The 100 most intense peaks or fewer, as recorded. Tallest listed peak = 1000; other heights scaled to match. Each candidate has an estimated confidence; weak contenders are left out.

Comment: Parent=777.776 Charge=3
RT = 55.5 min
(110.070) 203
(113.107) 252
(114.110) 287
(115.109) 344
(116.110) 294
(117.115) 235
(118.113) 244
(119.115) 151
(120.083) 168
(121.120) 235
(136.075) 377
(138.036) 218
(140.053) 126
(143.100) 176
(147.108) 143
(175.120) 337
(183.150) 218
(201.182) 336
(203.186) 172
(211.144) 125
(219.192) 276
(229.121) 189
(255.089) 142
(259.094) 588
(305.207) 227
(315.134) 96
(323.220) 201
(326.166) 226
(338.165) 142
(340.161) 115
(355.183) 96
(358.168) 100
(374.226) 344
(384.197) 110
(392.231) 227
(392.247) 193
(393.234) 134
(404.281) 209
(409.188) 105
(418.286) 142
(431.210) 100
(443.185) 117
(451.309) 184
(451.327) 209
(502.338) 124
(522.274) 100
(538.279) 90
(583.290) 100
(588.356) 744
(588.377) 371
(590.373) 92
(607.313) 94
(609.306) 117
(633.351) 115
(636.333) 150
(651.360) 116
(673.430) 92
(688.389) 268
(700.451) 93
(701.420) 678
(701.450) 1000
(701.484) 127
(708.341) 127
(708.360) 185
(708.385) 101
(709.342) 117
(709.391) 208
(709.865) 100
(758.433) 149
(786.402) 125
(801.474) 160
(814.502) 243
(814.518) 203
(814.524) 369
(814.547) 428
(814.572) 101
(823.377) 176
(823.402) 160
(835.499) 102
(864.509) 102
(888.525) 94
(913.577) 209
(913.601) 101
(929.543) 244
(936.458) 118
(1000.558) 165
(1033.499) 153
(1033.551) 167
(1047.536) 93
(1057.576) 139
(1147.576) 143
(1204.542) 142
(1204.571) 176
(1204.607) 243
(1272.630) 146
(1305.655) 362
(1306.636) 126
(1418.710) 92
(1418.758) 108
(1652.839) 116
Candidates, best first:
* (itraq8)-SPVILVLTGGGPLDVSFAER, probability 99%
Modified residues: an iTRAQ 8-plex tag on the N-terminus; Molecular formula: C99[13C]7H175N26[15N]O31; Intensity explained: 33%; Backbone bonds with an ion: 14 of 19; Protein match: Fibronectin type III-like domain-containing protein (Ahy_Scaffold1g107458, A0A444WVU0); Protein positions: 566-585; Protein's organism: Arachis hypogaea; Measured neutral mass: 2330.306 Da; Order not fixed by the main ion series: P2-V3, P12-L13, F17-E19
What each peak is: 113.107: reporter; 114.110: reporter; 115.109: reporter; 116.110: reporter; 117.115: reporter; 118.113: reporter; 119.115: reporter; 121.120: reporter; 175.120: y1+; 358.168: y3-NH3+; 392.247: b1+; 522.274: y4+; 588.356: b3+; 609.306: y5+; 701.450: b4+; 708.360: y6+; 709.865: y14++; 814.524: b5+; 823.402: y7+; 913.601: b6+; 1033.551: y9+; 1147.576: y11+; 1204.607: y12+; 1305.655: y13+; 1418.710: y14+

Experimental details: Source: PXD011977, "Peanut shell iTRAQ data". The origin of the sample is Arachis hypogaea. Experimental condition: run type: fraction series; material: shell; extract: high-pH reversed-phase peptide fraction; itraq channels: mixed treatment conditions. Proteolysis: trypsin. Run on TripleTOF 5600.